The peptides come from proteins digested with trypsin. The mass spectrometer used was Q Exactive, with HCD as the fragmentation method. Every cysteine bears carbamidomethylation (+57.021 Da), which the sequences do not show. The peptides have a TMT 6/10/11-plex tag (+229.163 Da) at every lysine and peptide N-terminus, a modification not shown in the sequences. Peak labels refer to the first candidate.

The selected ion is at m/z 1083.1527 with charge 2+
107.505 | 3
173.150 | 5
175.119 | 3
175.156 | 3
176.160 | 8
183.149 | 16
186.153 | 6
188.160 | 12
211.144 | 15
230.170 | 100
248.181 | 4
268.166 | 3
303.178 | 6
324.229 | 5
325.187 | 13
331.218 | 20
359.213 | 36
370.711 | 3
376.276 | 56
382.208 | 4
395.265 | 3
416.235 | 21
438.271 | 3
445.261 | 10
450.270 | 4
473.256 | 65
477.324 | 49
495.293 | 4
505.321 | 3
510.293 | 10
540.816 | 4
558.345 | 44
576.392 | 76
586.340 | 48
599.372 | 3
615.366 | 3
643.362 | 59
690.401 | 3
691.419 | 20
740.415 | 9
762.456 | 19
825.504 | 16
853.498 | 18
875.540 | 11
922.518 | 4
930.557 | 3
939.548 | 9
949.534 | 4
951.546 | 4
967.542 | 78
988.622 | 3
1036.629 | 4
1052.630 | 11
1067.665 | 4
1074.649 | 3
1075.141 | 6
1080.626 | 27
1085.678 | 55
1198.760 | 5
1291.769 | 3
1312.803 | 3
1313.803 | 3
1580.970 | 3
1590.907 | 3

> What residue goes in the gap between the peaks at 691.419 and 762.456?
The observed gap, 71.037, agrees with the residue mass of alanine (A), 71.037.

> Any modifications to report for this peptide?
No, there is none to report.

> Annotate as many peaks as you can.
376.276 (y(1) +K) | 477.324 (y(2) +T) | 576.392 (y(3) +V) | 691.419 (y(4) +D) | 762.456 (y(5) +A) | 875.540 (y(6) +L) | 988.622 (y(7) +L) | 1085.678 (y(8) +P) | 1198.760 (y(9) +I) | 1312.803 (y(10) +N) | 359.213 (b(1) +E) | 416.235 (b(2) +G) | 473.256 (b(3) +G) | 586.340 (b(4) +L) | 643.362 (b(5) +G) | 740.415 (b(6) +P) | 853.498 (b(7) +L) | 967.542 (b(8) +N) | 1080.626 (b(9) +I) | 1067.665 (y(8)-H2O) | 949.534 (b(8)-H2O) | 331.218 (a(1)) | 445.261 (a(3)) | 558.345 (a(4)) | 615.366 (a(5)) | 825.504 (a(7)) | 939.548 (a(8)) | 1052.630 (a(9)) | 183.149 (internal-PL-CO) | 211.144 (internal-PL) | 268.166 (internal-LGP) | 324.229 (internal-IPL) | 325.187 (internal-PLN) | 382.208 (internal-GPLN) | 395.265 (internal-PLLA) | 438.271 (internal-PLNI) | 510.293 (internal-PLLAD) | 230.170 (whole tag) | 1313.803 (y(10) isotope)

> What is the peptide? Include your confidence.
EGGLGPLNIPLLADVTK
Certainty: 99%

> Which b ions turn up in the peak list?
b1, b2, b3, b4, b5, b6, b7, b8 and b9.